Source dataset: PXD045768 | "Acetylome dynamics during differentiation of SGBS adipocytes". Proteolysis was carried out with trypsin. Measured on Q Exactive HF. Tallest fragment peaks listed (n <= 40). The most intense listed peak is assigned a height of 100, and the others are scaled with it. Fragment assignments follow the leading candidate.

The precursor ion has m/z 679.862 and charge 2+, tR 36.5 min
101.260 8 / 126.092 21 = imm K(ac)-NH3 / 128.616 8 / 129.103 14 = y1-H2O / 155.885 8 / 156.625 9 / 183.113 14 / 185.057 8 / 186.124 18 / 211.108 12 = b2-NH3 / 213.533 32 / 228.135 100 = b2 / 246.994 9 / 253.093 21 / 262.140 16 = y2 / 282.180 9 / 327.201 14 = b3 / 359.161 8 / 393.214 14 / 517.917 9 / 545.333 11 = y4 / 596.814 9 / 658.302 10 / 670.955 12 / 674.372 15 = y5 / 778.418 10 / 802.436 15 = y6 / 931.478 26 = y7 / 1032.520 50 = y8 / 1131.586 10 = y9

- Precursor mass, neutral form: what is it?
  Result 1357.709 Da; calc: (m/z − 1.00728) × 2.

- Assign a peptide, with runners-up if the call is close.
  LNVTEQEK[Acetyl]IDK
Assignment confidence: high
Alternatives: none

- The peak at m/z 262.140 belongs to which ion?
  The signal at m/z 262.140 corresponds to y2, namely the last 2 residues (DK), charge 1+.

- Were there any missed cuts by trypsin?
  No missed sites.

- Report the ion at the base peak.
  m/z 228.135 is identified as b2, representing the first 2 residues (LN), charge 1+.

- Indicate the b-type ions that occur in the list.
  b2 and b3.